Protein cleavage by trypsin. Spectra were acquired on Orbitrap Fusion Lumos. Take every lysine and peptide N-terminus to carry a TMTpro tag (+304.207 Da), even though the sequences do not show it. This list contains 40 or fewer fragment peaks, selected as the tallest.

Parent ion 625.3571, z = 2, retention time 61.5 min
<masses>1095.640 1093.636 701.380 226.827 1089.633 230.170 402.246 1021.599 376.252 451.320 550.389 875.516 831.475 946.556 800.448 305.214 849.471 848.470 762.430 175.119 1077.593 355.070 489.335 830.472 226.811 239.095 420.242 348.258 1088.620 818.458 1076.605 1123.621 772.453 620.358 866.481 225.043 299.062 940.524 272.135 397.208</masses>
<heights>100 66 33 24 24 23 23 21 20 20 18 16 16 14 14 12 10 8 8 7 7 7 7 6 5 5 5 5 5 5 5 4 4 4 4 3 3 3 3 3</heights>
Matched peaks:
y1: 175.119
y3: 402.246
y7: 830.472
b1: 420.242
b3: 620.358
b5: 848.470
y2-NH3: 272.135
intact tag: 305.214
Possible sequences:
1. DLSIDLNR (90%)
Formula: C47[13C]7H93N13[15N]2O18
Calculated mass: 1248.6999 Da
Mass error: -0.2 ppm
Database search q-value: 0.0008
Residues the ladder does not order: L2-S3, I4-D5, L6-N7